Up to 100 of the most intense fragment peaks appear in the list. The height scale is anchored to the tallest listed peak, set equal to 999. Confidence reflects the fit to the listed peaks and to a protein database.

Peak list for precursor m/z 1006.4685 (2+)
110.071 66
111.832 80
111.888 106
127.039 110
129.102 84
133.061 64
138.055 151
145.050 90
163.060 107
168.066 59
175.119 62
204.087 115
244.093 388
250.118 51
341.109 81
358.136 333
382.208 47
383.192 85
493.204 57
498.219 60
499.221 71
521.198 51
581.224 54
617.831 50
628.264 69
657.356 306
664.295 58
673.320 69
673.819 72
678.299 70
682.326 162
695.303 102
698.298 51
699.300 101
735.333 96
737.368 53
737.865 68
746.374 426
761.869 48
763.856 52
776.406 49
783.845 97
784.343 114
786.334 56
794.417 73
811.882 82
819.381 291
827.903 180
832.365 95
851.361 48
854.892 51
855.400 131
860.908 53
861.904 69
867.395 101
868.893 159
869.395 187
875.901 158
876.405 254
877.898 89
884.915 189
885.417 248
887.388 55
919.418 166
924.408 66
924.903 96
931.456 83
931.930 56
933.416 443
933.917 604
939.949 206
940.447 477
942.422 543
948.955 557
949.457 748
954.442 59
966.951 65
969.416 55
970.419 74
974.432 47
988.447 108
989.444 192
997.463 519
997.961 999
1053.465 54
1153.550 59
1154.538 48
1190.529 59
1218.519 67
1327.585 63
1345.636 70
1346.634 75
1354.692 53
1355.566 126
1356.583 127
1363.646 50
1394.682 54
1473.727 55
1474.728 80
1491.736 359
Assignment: no reliable match

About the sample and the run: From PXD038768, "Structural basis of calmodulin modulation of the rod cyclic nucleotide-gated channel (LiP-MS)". Sample species: Bos taurus. Sample details: material: rod outer segment membranes. The digestion used trypsin. How were the spectra acquired? On Orbitrap Exploris 480, using HCD.